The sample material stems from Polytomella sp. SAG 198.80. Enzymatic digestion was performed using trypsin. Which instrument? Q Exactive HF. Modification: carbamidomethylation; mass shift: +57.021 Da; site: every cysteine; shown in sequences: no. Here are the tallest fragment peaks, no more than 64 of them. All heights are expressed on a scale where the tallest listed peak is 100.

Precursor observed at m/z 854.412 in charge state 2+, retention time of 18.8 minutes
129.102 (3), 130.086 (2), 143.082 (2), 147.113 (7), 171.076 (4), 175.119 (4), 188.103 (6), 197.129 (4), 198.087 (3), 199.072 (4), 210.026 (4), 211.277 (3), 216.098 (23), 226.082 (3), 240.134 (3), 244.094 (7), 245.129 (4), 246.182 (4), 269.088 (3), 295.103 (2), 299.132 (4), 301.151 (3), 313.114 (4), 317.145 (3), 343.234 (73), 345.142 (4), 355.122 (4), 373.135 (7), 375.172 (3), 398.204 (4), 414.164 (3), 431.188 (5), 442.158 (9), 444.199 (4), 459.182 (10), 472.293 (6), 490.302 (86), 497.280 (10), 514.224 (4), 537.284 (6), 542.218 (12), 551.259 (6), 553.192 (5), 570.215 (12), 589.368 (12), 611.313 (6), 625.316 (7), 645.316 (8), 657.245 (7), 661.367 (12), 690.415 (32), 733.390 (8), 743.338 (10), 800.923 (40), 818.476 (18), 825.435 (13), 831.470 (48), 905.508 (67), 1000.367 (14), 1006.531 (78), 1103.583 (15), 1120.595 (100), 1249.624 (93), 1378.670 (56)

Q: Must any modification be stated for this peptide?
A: No, nothing to report.

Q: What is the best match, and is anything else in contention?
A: {"NTNEENTSQTVFPVK": "almost certain, 99%"}

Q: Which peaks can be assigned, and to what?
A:
y1-H2O: 129.102
y1-NH3: 130.086
y1: 147.113
a2: 188.103
int. PV: 197.129
b2-H2O: 198.087
b2-NH3: 199.072
b2: 216.098
int. NE-H2O: 226.082
int. NE: 244.094
int. FP: 245.129
y2: 246.182
int. TSQ-H2O: 299.132
b3-NH3: 313.114
int. TSQ: 317.145
y3: 343.234
int. TNE: 345.142
int. NEE-H2O: 355.122
int. NEE: 373.135
a4: 431.188
b4-NH3: 442.158
b4: 459.182
y4-H2O: 472.293
y4: 490.302
b5-H2O: 570.215
y5: 589.368
y11(2+): 625.316
y6: 690.415
y7: 818.476
y8: 905.508
y10-NH3: 1103.583
y10: 1120.595
y11: 1249.624
y12: 1378.670

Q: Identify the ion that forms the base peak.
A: m/z 1120.595 is identified as y10, representing the last 10 residues (NTSQTVFPVK), charge 1+.